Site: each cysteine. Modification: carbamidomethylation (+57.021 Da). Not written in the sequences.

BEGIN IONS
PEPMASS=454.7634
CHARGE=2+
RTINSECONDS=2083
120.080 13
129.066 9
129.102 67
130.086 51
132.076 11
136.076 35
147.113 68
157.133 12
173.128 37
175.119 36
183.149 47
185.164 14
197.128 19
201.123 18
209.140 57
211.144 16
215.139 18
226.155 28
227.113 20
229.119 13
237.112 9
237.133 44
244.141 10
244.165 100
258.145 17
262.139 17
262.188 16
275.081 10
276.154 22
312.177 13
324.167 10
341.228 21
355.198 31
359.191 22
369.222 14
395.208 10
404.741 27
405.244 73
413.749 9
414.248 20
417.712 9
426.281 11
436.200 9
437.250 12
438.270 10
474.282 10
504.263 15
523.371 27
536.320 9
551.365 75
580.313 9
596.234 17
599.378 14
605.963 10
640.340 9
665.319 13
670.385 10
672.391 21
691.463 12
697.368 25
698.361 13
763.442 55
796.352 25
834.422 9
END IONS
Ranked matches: {"HVSIVEPK": "almost certain"}
Calculated monoisotopic mass: 907.5127 Da; Bond coverage: 6 of 7; Protein match: Small ribosomal subunit protein uS3 (RPS3, P23396); Residues: 207-214; Measured neutral mass: 907.512 Da; Termini: one end was not made by the enzyme
Assignments:
y1-H2O 129.10
y1-NH3 130.09
y1 147.11
a2 209.14
y2-H2O 226.16
b2 237.13
y2 244.17
b3 324.17
y3-H2O 355.20
b4 437.25
b5 536.32
y6 672.39

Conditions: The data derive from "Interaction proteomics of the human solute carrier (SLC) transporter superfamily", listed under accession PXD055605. The sample was taken from Homo sapiens. Sample conditions: strain: HEK 293 Jump In T-REx; material: cells; genotype: overexpression of strep-HA-tagged SLC15A3; treatment: doxycycline induction; dose: 1 µg/mL doxycycline; time: 24 h induction; medium: high-glucose DMEM with 10% FBS; extract: StrepTactin affinity purification. The protease used was trypsin. Mass spectrometer Q Exactive, fragmentation HCD.